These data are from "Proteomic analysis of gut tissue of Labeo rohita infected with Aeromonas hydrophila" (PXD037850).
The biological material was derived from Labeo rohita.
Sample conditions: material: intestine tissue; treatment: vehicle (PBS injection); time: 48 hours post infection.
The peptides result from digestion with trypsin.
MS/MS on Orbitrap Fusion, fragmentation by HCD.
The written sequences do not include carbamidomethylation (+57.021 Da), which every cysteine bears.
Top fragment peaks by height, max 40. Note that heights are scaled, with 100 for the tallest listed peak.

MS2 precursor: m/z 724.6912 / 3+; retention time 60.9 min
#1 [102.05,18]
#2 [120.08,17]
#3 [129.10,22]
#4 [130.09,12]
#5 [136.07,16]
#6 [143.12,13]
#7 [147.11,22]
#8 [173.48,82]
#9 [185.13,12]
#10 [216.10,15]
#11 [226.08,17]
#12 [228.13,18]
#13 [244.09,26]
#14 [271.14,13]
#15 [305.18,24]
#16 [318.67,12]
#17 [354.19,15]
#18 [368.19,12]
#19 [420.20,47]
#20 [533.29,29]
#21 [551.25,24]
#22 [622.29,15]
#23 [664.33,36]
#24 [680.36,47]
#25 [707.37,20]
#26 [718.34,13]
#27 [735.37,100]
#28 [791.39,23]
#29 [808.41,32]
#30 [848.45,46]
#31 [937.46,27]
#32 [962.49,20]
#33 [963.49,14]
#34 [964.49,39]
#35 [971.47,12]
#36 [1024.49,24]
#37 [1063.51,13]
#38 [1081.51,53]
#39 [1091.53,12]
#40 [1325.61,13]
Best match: LGEHNIAINEGSEQFIDSAK (near certain, 99%)
Calculated monoisotopic mass: 2171.0495 Da
Mass error: +1.1 ppm
Intensity explained: 73%
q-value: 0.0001
Taxon: Labeo rohita
Neutral mass: 2171.052 Da
Order not fixed by the main ion series: L1-N5, S18-A19
Annotation: E immonium at 102.05, F immonium at 120.08, y1-H2O at 129.10, y1-NH3 at 130.09, a2 at 143.12, y1 at 147.11, internal IA at 185.13, internal NE-CO at 216.10, internal NE-H2O at 226.08, internal NI at 228.13, internal NE at 244.09, y3 at 305.18, b7++ at 368.19, y4 at 420.20, y5 at 533.29, b5 at 551.25, b6 at 664.33, y6 at 680.36, b7-NH3 at 718.34, b7 at 735.37, y7-NH3 at 791.39, y7 at 808.41, b8 at 848.45, y8 at 937.46, b9 at 962.49, y9 at 1024.49, y10 at 1081.51